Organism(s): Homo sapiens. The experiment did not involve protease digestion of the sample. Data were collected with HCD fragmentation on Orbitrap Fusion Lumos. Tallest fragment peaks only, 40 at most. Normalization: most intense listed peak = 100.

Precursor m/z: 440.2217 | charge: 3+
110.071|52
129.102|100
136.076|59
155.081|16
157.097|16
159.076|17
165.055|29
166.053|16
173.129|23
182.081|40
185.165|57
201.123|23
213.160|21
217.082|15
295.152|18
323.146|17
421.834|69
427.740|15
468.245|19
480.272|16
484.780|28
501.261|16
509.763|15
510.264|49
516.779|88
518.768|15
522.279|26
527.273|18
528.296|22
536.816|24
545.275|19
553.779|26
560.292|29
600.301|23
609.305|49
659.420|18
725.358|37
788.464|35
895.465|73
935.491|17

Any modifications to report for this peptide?
No modification to report.

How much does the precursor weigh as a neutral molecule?
It comes to 1317.643 Da, via (m/z − 1.00728) × 3.

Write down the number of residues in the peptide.
Peptide length = 13 residues.

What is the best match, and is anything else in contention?
TGAGHGIGRQTTY
Confidence: 99%

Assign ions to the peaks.
- 182.081: y1
- 725.358: y6
- 895.465: y8
- 545.275: y10^2
- 609.305: y12^2
- 159.076: b2
- 468.245: b10^2
- 518.768: b11^2
- 600.301: y12-18^2
- 509.763: b11-18^2
- 560.292: b12-18^2
- 323.146: internal GAGH
- 110.071: imm. H
- 136.076: imm. Y